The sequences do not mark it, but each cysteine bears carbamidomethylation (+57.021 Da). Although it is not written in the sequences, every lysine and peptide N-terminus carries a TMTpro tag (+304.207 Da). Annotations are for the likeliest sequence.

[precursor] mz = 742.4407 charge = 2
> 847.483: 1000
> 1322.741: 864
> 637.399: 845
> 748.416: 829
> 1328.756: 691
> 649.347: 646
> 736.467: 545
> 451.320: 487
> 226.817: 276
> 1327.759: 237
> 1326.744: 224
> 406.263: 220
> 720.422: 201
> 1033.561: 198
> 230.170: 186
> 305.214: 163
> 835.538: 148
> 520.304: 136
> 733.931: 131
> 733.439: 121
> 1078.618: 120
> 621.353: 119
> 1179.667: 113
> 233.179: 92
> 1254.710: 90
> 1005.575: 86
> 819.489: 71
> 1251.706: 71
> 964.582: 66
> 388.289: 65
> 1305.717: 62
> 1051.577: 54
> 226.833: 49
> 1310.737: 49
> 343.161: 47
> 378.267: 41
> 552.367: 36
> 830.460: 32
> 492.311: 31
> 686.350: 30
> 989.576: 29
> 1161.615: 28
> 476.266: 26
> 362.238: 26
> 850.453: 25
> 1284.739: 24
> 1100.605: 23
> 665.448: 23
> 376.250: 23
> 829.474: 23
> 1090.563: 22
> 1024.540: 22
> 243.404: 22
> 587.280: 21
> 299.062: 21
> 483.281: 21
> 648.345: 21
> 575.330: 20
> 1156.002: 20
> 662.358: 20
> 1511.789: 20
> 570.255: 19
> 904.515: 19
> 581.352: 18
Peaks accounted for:
- 305.21: tag ion
- 343.16: internal-NEV
- 378.27: a1+
- 406.26: b1+
- 451.32: y1+
- 492.31: a2+
- 520.30: b2+
- 621.35: a3+
- 637.40: y2+
- 649.35: b3+
- 720.42: a4+
- 733.44: parent-H2O++
- 733.93: parent-NH3++
- 736.47: y3+
- 748.42: b4+
- 819.49: a5+
- 829.47: b5-H2O+
- 830.46: b5-NH3+
- 835.54: y4+
- 847.48: b5+
- 964.58: y5+
- 1005.58: a6+
- 1033.56: b6+
- 1078.62: y6+
Proposed peptide: TNEVVWK [very high]
Formula: C56[13C]14H112N12[15N]4O18
Calculated monoisotopic mass: 1482.8692 Da
Matched intensity: 63%
Cleavages seen: 6 of 6
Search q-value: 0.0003
Neutral mass: 1482.867 Da
Stretches of unproven order: none

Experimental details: The peptides come from proteins digested with trypsin. Spectra from Orbitrap Fusion Lumos.